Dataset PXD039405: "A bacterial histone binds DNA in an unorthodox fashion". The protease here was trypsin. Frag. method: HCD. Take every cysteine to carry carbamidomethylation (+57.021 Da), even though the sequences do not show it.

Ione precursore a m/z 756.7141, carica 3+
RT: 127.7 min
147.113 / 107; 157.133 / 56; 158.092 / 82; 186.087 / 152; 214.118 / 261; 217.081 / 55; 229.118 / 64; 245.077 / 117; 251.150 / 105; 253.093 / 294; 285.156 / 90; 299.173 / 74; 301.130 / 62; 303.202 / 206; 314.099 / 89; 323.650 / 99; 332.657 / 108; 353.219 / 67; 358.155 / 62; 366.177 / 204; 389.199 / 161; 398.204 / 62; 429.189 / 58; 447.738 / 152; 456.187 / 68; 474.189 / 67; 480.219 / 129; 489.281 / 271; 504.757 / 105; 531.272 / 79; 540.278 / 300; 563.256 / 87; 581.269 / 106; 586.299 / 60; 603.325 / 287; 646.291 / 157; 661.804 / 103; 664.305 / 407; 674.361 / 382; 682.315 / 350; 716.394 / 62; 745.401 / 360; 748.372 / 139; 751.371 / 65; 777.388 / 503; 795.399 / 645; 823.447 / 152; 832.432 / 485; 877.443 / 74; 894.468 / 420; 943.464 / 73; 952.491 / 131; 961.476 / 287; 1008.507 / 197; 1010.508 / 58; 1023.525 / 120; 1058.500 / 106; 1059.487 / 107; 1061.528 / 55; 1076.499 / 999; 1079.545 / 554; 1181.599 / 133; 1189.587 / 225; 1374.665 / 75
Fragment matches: 147.11 [y1]; 303.20 [y3]; 489.28 [y4]; 603.33 [y5]; 674.36 [y6]; 745.40 [y7]; 832.43 [y8]; 961.48 [y9]; 1076.50 [y10]; 1189.59 [y11]; 1374.67 [y13]; 253.09 [b2]; 366.18 [b3]; 480.22 [b4]; 581.27 [b5]; 682.32 [b6]; 795.40 [b7]; 398.20 [b7^2+]; 894.47 [b8]; 447.74 [b8^2+]; 1008.51 [b9]; 504.76 [b9^2+]; 1079.55 [b10]; 540.28 [b10^2+]; 586.30 [y5-NH3]; 943.46 [y9-H2O]; 1058.50 [y10-H2O]; 563.26 [b5-H2O]; 664.31 [b6-H2O]; 332.66 [b6-H2O^2+]; 777.39 [b7-H2O]; 389.20 [b7-H2O^2+]; 877.44 [b8-NH3]; 531.27 [b10-H2O^2+]; 158.09 [internal-NA-CO]; 186.09 [internal-NA]; 214.12 [internal-VN]; 217.08 [internal-ES]; 229.12 [internal-ID]; 245.08 [internal-DE]; 251.15 [internal-HI]; 285.16 [internal-VNA]; 299.17 [internal-NAI]; 301.13 [internal-NW]; 429.19 [internal-ANWG]
Best match: DHINTTIVNAIDESAANWGVK
ID confidence: 0.99
Theoretical neutral mass: 2267.1182 Da; Explained intensity: 85%; Backbone bonds with an ion: 18 of 20; Organism: Bdellovibrio bacteriovorus; Order not shown by the fragments: D1-H2, G19-V20